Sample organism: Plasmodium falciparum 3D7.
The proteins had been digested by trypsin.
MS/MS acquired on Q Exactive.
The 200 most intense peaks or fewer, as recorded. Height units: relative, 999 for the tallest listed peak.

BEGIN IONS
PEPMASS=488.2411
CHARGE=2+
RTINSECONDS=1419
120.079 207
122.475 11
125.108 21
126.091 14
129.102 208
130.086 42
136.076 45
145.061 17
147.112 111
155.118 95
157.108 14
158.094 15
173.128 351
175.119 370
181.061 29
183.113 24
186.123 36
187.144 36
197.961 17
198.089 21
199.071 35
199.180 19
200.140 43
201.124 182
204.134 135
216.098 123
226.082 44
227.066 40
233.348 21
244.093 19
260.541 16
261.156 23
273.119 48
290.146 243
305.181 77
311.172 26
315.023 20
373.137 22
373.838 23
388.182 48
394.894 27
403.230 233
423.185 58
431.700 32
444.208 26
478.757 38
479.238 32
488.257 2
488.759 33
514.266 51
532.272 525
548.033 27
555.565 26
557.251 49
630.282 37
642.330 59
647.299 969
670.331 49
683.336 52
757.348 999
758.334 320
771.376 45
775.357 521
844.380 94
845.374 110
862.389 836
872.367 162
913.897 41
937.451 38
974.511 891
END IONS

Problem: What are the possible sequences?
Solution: LSQDEIDR [0.99]

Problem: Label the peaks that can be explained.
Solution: y1-H2O 157.108, y1-NH3 158.094, a2 173.128, y1 175.119, b2-H2O 183.113, int(SQ-H2O) 198.089, b2 201.124, int(SQ) 216.098, int(QD) 244.093, y2-NH3 273.119, y2 290.146, b3-H2O 311.172, int(QDE) 373.137, y6²⁺ 388.182, y3 403.230, y7-NH3²⁺ 423.185, y7²⁺ 431.700, b4 444.208, precursor-H2O²⁺ 479.238, y4-H2O 514.266, y4 532.272, y5 647.299, y6-H2O 757.348, y6-NH3 758.334, y6 775.357, y7-H2O 844.380, y7 862.389